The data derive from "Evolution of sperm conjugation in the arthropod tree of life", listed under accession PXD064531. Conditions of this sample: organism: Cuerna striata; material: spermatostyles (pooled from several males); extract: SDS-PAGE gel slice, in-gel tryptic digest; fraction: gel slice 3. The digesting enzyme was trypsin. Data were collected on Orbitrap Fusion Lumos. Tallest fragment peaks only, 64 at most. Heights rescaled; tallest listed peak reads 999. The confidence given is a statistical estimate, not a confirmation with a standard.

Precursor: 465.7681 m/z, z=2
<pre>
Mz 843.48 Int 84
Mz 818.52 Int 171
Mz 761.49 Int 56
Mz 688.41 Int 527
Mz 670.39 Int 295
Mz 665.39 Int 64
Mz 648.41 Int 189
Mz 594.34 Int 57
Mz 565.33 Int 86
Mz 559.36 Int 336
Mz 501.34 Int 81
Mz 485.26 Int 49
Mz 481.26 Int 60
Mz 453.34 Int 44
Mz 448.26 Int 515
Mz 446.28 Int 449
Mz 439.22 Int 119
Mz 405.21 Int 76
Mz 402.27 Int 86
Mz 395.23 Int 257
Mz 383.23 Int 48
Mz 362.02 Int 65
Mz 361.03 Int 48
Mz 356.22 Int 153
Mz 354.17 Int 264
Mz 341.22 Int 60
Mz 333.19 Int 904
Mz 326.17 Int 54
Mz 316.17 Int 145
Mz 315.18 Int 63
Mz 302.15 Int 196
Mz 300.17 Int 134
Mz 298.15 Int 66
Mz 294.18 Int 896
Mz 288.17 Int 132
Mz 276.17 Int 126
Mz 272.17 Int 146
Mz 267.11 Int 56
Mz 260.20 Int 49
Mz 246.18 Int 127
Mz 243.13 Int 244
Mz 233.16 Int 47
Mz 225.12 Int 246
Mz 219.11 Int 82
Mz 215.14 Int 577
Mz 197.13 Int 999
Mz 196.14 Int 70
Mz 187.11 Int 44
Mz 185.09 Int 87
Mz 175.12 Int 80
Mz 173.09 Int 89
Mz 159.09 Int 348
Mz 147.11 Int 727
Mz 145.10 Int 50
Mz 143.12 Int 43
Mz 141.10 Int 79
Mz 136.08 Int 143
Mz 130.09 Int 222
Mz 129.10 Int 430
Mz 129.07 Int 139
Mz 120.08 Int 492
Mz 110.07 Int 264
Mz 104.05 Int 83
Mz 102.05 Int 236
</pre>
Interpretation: EIELLWK
Assignment confidence: 0.99
Close rivals: none in contention
Modifications: none
Theoretical neutral mass: 929.5222 Da
Bonds covered: 5 of 6
Source protein: Succinate--CoA ligase [GDP-forming] subunit beta, mitochondrial (g.39815, A0A1B6H359)
Position in protein: 219-225
Labelled peaks: a1 = 102.05; y1-H2O = 129.10; y1-NH3 = 130.09; y1 = 147.11; imm W = 159.09; a2 = 215.14; b2-H2O = 225.12; b2 = 243.13; LW-CO internal = 272.17; LW internal = 300.17; y2-H2O = 315.18; y2-NH3 = 316.17; y2 = 333.19; b3-H2O = 354.17; IEL internal = 356.22; y3 = 446.28; y4 = 559.36; y5-H2O = 670.39; y5 = 688.41
Likely also present: LGLFVGVVK, charge 2, m/z 466.30; its peaks: y2 = 246.18; y4 = 402.27; y5 = 501.34; y6 = 648.41; y7 = 761.49; y8 = 818.52